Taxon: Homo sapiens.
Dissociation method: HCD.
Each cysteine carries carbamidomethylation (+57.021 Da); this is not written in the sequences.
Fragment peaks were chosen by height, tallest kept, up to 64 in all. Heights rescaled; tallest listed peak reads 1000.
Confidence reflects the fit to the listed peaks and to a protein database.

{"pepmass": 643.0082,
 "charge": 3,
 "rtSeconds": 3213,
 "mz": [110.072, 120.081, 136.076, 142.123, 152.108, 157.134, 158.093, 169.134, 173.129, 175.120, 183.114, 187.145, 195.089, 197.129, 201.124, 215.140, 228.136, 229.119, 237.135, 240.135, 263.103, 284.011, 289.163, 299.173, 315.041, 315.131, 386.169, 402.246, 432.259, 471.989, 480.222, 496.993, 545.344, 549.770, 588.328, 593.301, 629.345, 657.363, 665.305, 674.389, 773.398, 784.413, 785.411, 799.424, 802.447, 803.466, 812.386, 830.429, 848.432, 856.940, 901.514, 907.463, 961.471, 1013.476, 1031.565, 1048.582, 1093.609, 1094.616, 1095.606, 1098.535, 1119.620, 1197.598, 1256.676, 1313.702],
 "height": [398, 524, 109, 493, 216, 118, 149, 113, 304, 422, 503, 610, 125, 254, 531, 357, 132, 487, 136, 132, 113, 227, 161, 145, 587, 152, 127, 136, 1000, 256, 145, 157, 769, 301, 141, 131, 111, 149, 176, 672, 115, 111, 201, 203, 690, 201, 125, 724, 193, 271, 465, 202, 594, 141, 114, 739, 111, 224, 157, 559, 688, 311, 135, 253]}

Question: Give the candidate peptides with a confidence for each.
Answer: LTDNGLGHAFVQEIGSLR [high]

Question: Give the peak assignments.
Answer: 110.072: immonium H, 120.081: immonium F, 158.093: y_1-NH3, 173.129: int SL-CO, 175.120: y_1, 183.114: int SL-H2O, 187.145: a_2, 195.089: int GH, 197.129: b_2-H2O, 201.124: int SL, 215.140: b_2, 228.136: int VQ, 432.259: y_4, 545.344: y_5, 674.389: y_6, 785.411: y_7-NH3, 799.424: y_15 2+, 802.447: y_7, 848.432: y_16-NH3 2+, 856.940: y_16 2+, 901.514: y_8, 907.463: y_17 2+, 1031.565: y_9-NH3, 1048.582: y_9, 1119.620: y_10, 1256.676: y_11, 1313.702: y_12

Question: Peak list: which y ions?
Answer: y1, y4, y5, y6, y7, y8, y9, y10, y11, y12, y15, y16 and y17.

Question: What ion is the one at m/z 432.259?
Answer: The ion y_4 accounts for m/z 432.259: the last 4 residues (GSLR), charge 1+.

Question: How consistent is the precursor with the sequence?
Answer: The error is +3.5 ppm relative to the theoretical m/z of 643.0059.

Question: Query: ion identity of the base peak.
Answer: The ion observed at m/z 432.259 is y_4. It represents the last 4 residues (GSLR), charge 1+.